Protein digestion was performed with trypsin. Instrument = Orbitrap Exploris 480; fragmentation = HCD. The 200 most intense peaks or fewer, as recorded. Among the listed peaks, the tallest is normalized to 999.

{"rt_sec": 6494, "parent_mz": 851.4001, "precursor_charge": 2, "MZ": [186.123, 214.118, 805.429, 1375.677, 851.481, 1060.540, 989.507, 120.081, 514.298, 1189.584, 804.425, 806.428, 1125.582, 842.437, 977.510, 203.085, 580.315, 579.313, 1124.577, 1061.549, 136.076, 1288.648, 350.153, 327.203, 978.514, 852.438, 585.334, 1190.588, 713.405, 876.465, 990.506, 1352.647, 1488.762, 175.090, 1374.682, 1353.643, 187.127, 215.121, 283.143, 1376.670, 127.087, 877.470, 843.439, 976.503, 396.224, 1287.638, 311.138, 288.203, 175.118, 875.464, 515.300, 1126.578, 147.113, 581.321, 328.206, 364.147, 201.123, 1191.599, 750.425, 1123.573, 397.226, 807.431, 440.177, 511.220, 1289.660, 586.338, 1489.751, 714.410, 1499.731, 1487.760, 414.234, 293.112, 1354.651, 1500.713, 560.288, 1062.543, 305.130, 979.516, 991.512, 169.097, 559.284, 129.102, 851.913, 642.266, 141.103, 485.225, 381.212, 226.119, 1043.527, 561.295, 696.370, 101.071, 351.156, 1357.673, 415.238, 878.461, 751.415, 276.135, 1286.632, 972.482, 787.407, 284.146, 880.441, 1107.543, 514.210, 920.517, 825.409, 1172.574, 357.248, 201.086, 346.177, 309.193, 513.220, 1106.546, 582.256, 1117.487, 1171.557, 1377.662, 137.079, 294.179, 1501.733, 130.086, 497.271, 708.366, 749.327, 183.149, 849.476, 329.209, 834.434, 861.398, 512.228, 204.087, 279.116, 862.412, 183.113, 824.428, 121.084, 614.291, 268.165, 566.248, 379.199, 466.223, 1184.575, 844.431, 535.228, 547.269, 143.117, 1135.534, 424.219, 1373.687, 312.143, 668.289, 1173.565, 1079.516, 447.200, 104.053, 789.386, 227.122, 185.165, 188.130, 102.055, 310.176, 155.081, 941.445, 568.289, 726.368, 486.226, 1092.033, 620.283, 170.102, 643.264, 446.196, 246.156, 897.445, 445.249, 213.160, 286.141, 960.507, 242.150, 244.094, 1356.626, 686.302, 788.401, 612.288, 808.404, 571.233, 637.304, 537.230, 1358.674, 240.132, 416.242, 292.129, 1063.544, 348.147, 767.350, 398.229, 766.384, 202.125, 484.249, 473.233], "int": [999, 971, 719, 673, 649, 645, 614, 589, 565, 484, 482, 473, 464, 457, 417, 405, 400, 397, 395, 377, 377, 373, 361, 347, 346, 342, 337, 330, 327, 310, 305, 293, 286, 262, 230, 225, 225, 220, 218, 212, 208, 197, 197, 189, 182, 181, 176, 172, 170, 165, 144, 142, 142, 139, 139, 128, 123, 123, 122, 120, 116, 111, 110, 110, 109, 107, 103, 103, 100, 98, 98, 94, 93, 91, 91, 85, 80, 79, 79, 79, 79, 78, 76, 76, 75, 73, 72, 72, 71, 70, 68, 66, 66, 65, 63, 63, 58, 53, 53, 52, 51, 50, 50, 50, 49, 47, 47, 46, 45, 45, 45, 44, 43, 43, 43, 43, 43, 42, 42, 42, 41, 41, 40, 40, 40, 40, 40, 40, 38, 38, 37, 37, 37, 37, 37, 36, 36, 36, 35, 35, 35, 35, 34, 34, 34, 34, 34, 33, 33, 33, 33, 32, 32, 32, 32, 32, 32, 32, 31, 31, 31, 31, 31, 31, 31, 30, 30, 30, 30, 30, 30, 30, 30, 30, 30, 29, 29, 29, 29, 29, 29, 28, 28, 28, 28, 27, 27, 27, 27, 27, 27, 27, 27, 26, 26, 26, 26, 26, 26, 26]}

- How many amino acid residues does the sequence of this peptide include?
  Length: 14 residues.

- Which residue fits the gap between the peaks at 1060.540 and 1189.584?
  Gap: 129.044 | Match: glutamate (E) | Residue mass: 129.043

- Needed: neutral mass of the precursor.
  Computed: 1700.786 Da. Method: (m/z − 1.00728) × 2.

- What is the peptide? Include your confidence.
  AMFYEAFEQAPEIR
Chance of being right: 99%

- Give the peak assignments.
  101.071 = imm(Q) | 102.055 = imm(E) | 104.053 = imm(M) | 120.081 = imm(F) | 121.084 = imm(F) iso1 | 136.076 = imm(Y) | 137.079 = imm(Y) iso1 | 175.090 = a2 | 175.118 = y1 | 203.085 = b2 | 204.087 = b2 iso1 | 288.203 = y2 | 350.153 = b3 | 351.156 = b3 iso1 | 364.147 = internal-YEA | 485.225 = a4 | 486.226 = a4 iso1 | 497.271 = y4-17 | 511.220 = internal-FYEA | 513.220 = b4 | 514.298 = y4 | 515.300 = y4 iso1 | 585.334 = y5 | 586.338 = y5 iso1 | 642.266 = b5 | 643.264 = b5 iso1 | 696.370 = y6-17 | 824.428 = y7-18 | 825.409 = y7-17 | 842.437 = y7 | 843.439 = y7 iso1 | 972.482 = y8-17 | 989.507 = y8 | 990.506 = y8 iso1 | 991.512 = y8 iso2 | 1043.527 = y9-17 | 1060.540 = y9 | 1061.549 = y9 iso1 | 1189.584 = y10 | 1190.588 = y10 iso1 | 1191.599 = y10 iso2 | 1352.647 = y11 | 1353.643 = y11 iso1 | 1354.651 = y11 iso2 | 1499.731 = y12
Likely co-fragmented peptide: NVLSYFTAPQPTSFK, 2+, precursor 850.44. Ions: 147.113 = y1 | 214.118 = b2 | 294.179 = y2 | 327.203 = b3 | 381.212 = y3 | 414.234 = b4 | 579.313 = y5 | 804.425 = y7 | 875.464 = y8 | 976.503 = y9 | 1123.573 = y10